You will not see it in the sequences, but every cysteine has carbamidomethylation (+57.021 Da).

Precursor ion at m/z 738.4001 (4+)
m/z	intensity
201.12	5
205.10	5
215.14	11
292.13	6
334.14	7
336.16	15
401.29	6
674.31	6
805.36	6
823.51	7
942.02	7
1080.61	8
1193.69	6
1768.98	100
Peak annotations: 1768.98 = y16; 336.16 = internal-TAY; 215.14 = b2; 1080.61 = y9; 823.51 = y7; 401.29 = y3; 292.13 = internal-SGF; 1193.69 = y10; 201.12 = internal-VT
Sequence: LTSGFEVTAYIPGIGHNLQEHSVVLIR
Conf.: 60%
Neutral mass: 2949.571 Da

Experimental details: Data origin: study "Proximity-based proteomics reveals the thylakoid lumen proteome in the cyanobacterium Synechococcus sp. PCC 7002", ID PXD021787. The study's record names Synechococcus sp. and Picosynechococcus sp. PCC 7002. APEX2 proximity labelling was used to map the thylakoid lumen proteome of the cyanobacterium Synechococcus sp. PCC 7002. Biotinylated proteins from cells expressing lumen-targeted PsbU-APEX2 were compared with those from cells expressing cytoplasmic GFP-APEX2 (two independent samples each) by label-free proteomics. Protease: trypsin. The instrument used was Q Exactive HF-X. Where isotope peaks gave a fragment's charge, it was converted to its singly charged m/z.